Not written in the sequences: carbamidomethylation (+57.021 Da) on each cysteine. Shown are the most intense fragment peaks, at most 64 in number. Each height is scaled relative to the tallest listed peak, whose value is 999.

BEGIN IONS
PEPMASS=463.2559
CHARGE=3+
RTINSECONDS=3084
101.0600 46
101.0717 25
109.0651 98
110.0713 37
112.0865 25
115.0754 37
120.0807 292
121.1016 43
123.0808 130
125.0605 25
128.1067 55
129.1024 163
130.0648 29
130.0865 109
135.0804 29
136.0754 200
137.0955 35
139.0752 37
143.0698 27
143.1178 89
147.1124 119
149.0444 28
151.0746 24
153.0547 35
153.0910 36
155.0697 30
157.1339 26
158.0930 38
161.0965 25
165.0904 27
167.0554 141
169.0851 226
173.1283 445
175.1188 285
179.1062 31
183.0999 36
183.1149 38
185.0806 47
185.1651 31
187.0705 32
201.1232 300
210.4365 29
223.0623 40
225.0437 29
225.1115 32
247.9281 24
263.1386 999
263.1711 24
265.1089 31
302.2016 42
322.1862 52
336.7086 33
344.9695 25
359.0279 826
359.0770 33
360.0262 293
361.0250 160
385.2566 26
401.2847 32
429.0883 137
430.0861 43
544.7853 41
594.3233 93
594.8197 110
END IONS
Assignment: SLVETADRDLLR, 0.90
Modified residues: none | Precursor mass error: -0.6 ppm | Intensity explained: 22% | Organism: Phaeodactylum tricornutum | Precursor neutral mass: 1386.746 Da | Residues whose order the peaks leave open: S1-L2, E4-D7, R8-D9
Explained peaks:
ion	m/z
a2+	173.1283
b2+	201.1232
y1+	175.1188
y10++ iso1	594.8197
y10++	594.3233
y9++	544.7853
b2-H2O+	183.1149
y1-NH3+	158.0930
y5++	336.7086
y3+	401.2847
imm(R-NH3)	112.0865

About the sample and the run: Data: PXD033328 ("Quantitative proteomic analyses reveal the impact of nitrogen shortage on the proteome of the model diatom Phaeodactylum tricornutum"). The sample was obtained from Phaeodactylum tricornutum. Sample details: strain: Pt1 CCMP2561; material: cells; time: 7 days. Proteolysis: trypsin. The peptide ions were fragmented by HCD; the mass spectrometer was Q Exactive HF.